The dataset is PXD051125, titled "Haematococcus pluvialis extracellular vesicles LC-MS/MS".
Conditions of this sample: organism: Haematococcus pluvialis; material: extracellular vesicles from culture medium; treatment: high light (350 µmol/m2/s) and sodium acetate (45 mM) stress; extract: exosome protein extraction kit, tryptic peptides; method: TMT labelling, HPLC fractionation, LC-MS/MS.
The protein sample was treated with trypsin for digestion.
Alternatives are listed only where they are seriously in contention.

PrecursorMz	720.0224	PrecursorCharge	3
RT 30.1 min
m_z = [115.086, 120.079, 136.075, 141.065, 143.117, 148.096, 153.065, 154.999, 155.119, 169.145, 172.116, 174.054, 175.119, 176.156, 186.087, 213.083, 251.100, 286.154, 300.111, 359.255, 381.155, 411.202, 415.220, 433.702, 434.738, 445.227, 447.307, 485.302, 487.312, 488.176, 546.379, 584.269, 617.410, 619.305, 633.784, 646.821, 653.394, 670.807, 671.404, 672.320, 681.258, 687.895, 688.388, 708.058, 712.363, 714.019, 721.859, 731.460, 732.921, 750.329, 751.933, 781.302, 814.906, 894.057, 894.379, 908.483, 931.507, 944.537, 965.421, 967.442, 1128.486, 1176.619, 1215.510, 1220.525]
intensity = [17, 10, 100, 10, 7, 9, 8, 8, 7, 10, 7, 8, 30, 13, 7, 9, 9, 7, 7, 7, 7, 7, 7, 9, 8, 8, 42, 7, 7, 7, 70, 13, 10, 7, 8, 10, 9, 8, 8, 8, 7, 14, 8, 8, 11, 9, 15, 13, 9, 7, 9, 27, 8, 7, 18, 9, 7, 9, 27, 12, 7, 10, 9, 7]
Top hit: [TMT6plex]-DC[Carbamidomethyl]M[Oxidation]ELAYSPDNAVAK[TMT6plex] (confidence 0.99)
Molecular formula: C86[13C]8H150N20[15N]2O31S2; Monoisotopic mass: 2157.0488 Da; Matched intensity: 45%; Bonds covered: 9 of 14; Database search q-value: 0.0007
Fragment matches: 136.075 [immonium Y], 546.379 [y_3], 447.307 [y_2], 781.302 [b_4], 965.421 [b_6], 894.379 [b_5], 731.460 [y_5], 617.410 [y_4], 1176.619 [y_9-NH3], 1215.510 [b_8], 251.100 [internal YS], 714.019 [parent-H2O^3+], 359.255 [y_1-NH3], 1128.486 [b_7], 186.087 [internal NA]